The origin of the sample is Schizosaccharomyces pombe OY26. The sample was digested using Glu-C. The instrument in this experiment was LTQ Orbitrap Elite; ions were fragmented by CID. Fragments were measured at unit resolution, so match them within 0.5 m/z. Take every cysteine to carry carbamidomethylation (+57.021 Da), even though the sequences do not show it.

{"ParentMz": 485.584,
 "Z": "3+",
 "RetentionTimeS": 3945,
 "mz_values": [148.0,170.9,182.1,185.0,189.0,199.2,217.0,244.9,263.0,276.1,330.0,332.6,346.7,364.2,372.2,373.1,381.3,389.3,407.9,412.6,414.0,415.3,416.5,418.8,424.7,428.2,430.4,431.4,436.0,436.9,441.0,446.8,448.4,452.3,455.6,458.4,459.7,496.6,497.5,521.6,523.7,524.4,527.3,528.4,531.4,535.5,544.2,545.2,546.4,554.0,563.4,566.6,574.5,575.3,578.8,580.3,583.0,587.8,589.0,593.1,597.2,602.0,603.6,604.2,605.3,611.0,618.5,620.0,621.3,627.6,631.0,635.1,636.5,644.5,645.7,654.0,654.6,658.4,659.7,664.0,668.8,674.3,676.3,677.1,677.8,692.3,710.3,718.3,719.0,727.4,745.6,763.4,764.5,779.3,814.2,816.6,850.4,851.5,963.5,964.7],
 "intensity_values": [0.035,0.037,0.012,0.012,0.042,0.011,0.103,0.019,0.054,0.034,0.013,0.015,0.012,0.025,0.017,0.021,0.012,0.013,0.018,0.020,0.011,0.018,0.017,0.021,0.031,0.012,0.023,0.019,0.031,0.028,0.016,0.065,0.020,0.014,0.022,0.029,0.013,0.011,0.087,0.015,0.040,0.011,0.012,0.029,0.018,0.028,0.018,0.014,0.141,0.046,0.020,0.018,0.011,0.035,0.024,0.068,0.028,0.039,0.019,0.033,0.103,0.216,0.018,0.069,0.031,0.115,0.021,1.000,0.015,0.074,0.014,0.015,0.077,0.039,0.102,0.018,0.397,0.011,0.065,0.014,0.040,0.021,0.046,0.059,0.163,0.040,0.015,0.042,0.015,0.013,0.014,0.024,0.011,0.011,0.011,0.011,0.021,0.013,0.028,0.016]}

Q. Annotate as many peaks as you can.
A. y1 +E = 148.0, y2 +D = 263.0, y5 +KAL = 575.3, y6 +T = 676.3, y7 +S = 763.4, y8 +S = 850.4, y9 +L = 963.5, y10++ +K = 546.4, y11++ +F = 620.0, y12++ +D = 677.8, b2 +TD = 217.0, b3 +F = 364.2, b6 +KLS = 692.3, b11++ = 597.2, b12++ +D = 654.6, y11-H2O++ = 611.0, b6-H2O = 674.3, a2 = 189.0, b12-NH3++ or b12-H2O++ = 645.7, y7 iso1 = 764.5, y8 iso1 = 851.5

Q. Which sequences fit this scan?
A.
- TDFKLSSTKALDE (confidence 0.99)

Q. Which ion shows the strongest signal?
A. m/z 620.0 is identified as y11++, representing the last 11 residues (FKLSSTKALDE), charge 2+.